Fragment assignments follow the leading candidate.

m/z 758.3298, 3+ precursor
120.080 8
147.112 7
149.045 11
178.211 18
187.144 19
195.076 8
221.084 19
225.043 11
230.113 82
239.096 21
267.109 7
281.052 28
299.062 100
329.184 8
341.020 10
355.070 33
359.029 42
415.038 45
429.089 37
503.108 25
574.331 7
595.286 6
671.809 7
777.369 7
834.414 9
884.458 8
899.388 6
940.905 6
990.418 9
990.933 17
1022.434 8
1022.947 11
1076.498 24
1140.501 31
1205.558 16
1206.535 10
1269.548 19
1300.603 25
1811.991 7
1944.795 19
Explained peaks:
1140.501: y11
1269.548: y12 +E
899.388: y16^2
1944.795: y17 +F
1022.434: y18^2 +V
230.113: b2 +TQ
329.184: b3 +V
1076.498: y11-CH4SO
990.418: b18-H2O^2
120.080: Imm-F
Peptide call: TQVFFDEHEGGANTTESM(ox)TR (90%)
Molecular formula: C94H141N27O37S; Calculated monoisotopic mass: 2271.9702 Da; Error: -1.2 ppm; Matched intensity: 27%; Cleavages seen: 5 of 19; Precursor neutral mass: 2271.968 Da

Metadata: Organisms in this study: Spodoptera frugiperda and Trichoplusia ni. Recorded for this sample: strain: High Five; material: cells; extract: tryptic peptides, high pH reversed-phase prefractionated; method: MaxQuant Andromeda peak list, HCD FTMS. Cleavage enzyme: trypsin. These are deconvoluted peaks, so an ion of higher charge, the precursor included, can appear at its 1+ m/z.